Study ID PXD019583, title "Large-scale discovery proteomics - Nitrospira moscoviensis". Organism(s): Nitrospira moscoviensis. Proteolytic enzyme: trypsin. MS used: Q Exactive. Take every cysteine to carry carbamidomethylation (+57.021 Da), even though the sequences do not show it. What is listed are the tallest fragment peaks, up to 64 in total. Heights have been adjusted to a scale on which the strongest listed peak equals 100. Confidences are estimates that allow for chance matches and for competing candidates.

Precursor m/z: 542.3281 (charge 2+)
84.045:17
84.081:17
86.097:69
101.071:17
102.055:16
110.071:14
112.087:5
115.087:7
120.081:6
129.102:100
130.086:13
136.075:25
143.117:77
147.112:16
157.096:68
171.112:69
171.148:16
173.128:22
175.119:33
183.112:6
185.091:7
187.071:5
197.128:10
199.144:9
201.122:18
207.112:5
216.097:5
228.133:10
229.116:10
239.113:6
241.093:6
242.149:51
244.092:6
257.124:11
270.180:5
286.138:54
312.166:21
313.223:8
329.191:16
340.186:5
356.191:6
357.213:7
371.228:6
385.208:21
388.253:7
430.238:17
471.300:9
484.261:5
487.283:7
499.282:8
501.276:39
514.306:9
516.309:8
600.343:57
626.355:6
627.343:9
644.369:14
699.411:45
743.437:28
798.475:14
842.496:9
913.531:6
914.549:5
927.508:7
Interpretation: GLAVVQQQLK - 0.99
Modified residues: none; Formula: C48H86N14O14; Mass error: -2.9 ppm; Matched intensity: 44%; Backbone bonds with an ion: 7 of 9; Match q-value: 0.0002; From protein: Uncharacterized protein (NITMOv2_0486, A0A0K2G8L4); Location: 8-17; Measured neutral mass: 1082.642 Da; Order taken from the database: G1-L2, Q8-L9
Annotation: {"y1": 147.112, "y3": 388.253, "y4": 516.309, "y5": 644.369, "y6": 743.437, "b2": 171.112, "b3": 242.149, "y1-H2O": 129.102, "y1-NH3": 130.086, "y3-NH3": 371.228, "y4-NH3": 499.282, "y5-NH3": 627.343, "a2": 143.117, "int. AVV": 270.180, "int. VQQ": 356.191, "immonium Q-NH3": 84.045, "immonium K-NH3": 84.081, "immonium L/I": 86.097, "immonium Q": 101.071}